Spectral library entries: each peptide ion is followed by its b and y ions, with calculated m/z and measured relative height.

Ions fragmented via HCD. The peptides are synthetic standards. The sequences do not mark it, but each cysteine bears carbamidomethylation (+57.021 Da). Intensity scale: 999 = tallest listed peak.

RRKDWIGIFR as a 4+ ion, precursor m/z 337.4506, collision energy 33
```
157.108(76) [b2^2+]
175.119(614) [y1]
278.669(998) [b4^2+]
313.210(87) [b2]
322.187(999) [y2]
371.709(155) [b5^2+]
428.251(56) [b6^2+]
435.271(321) [y3]
456.762(277) [b7^2+]
492.293(616) [y4]
605.377(47) [y5]
```

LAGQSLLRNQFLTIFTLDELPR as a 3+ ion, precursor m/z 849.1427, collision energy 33
```
175.119(159) [y1]
185.128(165) [b2]
242.150(89) [b3]
272.172(258) [y2]
514.298(281) [y4]
541.309(179) [b10^2+]
614.844(213) [b11^2+]
629.325(357) [y5]
742.409(325) [y6]
843.457(694) [y7]
953.553(153) [b9]
990.525(999) [y8]
1081.611(175) [b10]
1088.610(275) [y18^2+]
1103.609(390) [y9]
1181.150(235) [y20^2+]
1204.657(438) [y10]
1341.764(123) [b12]
```

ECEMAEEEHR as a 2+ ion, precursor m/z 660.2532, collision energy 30
```
175.119(181) [y1]
290.081(481) [b2]
312.178(128) [y2]
419.123(403) [b3]
441.220(117) [y3]
570.263(425) [y4]
699.306(588) [y5]
770.343(999) [y6]
901.383(585) [y7]
1030.426(592) [y8]
```

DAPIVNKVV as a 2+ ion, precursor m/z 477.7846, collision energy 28
```
118.086(75) [y1]
187.071(71) [b2]
217.155(33) [y2]
284.124(51) [b3]
336.226(4) [y6^2+]
345.250(24) [y3]
369.711(7) [b7^2+]
384.753(999) [y7^2+]
397.208(32) [b4]
419.245(3) [b8^2+]
420.271(7) [y8^2+]
459.293(49) [y4]
496.277(33) [b5]
558.361(184) [y5]
610.320(15) [b6]
671.445(68) [y6]
738.414(19) [b7]
768.498(85) [y7]
837.483(43) [b8]
```

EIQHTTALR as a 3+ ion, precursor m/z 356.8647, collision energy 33
```
175.119(684) [y1]
288.203(352) [y2]
349.701(142) [y6^2+]
359.240(582) [y3]
460.288(503) [y4]
561.336(999) [y5]
698.394(99) [y6]
```

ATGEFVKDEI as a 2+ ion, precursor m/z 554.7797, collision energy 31
```
132.102(431) [y1]
173.092(976) [b2]
230.114(40) [b3]
261.145(18) [y2]
359.156(220) [b4]
375.705(87) [y6^2+]
376.171(28) [y3]
424.711(9) [b8^2+]
440.227(20) [y7^2+]
468.737(7) [y8^2+]
489.232(42) [b9^2+]
504.266(999) [y4]
506.225(87) [b5]
519.261(79) [y9^2+]
603.335(576) [y5]
605.293(72) [b6]
750.403(763) [y6]
848.415(95) [b8]
879.446(138) [y7]
936.467(909) [y8]
977.457(282) [b9]
1037.515(70) [y9]
```

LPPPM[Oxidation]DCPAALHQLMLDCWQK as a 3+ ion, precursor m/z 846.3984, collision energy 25
```
147.113(61) [y1]
211.144(249) [b2]
621.281(37) [y4]
658.810(56) [b12^2+]
679.821(56) [y10^2+]
722.839(112) [b13^2+]
779.381(130) [b14^2+]
844.901(45) [b15^2+]
849.392(39) [y6]
958.957(35) [b17^2+]
980.433(114) [y7]
1066.470(39) [b10]
1093.517(101) [y8]
1115.499(155) [y18^2+]
1132.012(183) [b19^2+]
1164.026(999) [y19^2+]
1179.554(41) [b11]
1221.575(50) [y9]
```

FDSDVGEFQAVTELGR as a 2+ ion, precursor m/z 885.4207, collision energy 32
```
175.119(168) [y1]
263.103(308) [b2]
345.224(183) [y3]
465.162(190) [b4]
474.267(98) [y4]
575.315(217) [y5]
674.383(148) [y6]
745.420(266) [y7]
873.479(257) [y8]
1020.547(337) [y9]
1149.590(104) [y10]
1206.611(999) [y11]
```

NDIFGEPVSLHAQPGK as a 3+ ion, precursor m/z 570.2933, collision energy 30
```
147.113(56) [y1]
204.134(39) [y2]
230.077(642) [b2]
301.187(424) [y3]
319.174(25) [y6^2+]
343.161(387) [b3]
419.233(92) [y8^2+]
429.246(35) [y4]
468.767(25) [y9^2+]
490.230(5) [b4]
500.283(85) [y5]
517.293(999) [y10^2+]
581.814(35) [y11^2+]
610.325(280) [y12^2+]
637.342(174) [y6]
683.859(367) [y13^2+]
740.401(47) [y14^2+]
750.426(63) [y7]
797.915(9) [y15^2+]
837.458(232) [y8]
936.526(66) [y9]
1033.579(368) [y10]
1219.643(59) [y12]
```

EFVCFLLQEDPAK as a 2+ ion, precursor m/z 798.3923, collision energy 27
```
147.113(95) [y1]
218.150(49) [y2]
277.118(945) [b2]
315.203(676) [y3]
376.187(213) [b3]
430.230(282) [y4]
530.787(19) [y9^2+]
536.217(101) [b4]
559.272(328) [y5]
610.803(228) [y10^2+]
660.337(115) [y11^2+]
683.286(97) [b5]
687.331(664) [y6]
733.871(10) [y12^2+]
796.370(132) [b6]
800.415(999) [y7]
909.454(63) [b7]
913.499(793) [y8]
1037.512(22) [b8]
1060.567(812) [y9]
1166.555(25) [b9]
1220.598(969) [y10]
1281.582(21) [b10]
1319.666(308) [y11]
1449.672(6) [b12]
```